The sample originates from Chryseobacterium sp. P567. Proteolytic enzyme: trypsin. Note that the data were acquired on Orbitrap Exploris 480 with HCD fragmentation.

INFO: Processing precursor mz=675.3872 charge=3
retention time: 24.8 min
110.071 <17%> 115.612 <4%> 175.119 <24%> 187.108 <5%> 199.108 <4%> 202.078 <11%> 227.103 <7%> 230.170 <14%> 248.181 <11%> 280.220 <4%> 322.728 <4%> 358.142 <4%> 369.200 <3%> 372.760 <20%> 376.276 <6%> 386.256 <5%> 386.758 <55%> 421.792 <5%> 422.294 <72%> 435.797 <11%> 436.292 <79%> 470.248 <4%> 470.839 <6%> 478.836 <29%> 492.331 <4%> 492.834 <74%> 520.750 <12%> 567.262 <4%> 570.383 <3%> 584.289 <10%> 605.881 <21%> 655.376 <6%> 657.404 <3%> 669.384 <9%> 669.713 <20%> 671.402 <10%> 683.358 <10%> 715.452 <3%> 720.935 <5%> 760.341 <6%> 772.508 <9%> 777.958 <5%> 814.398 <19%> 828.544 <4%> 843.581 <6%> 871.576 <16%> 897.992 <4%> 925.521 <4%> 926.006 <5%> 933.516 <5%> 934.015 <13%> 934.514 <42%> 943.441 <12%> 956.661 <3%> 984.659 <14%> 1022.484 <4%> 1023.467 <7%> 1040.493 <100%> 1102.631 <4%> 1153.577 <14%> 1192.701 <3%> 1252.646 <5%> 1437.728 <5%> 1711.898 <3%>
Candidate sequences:
- (tmt)-K(tmt)GQVLPEMVNTGHR: 0.99
Calculated monoisotopic mass: 2023.1403 Da | Share of listed intensity explained: 67% | Backbone bonds with an ion: 12 of 13 | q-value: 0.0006
Identified fragments:
imm H: 110.071
y1+: 175.119
internal PE-CO: 199.108
internal PE: 227.103
intact tag: 230.170
b2++: 322.728
internal PEM: 358.142
y3+: 369.200
b3++: 386.758
b4++: 436.292
y4+: 470.248
b5++: 492.834
y9++: 520.750
y5-NH3+: 567.262
y5+: 584.289
b7++: 605.881
p-H2O+++: 669.384
p-NH3+++: 669.713
b8++: 671.402
y6+: 683.358
b9++: 720.935
b3+: 772.508
b10++: 777.958
y7+: 814.398
a4+: 843.581
b4+: 871.576
b13++: 925.521
y8+: 943.441
a5+: 956.661
b5+: 984.659
y9-H2O+: 1022.484
y9-NH3+: 1023.467
y9+: 1040.493
y10+: 1153.577
y11+: 1252.646
y13+: 1437.728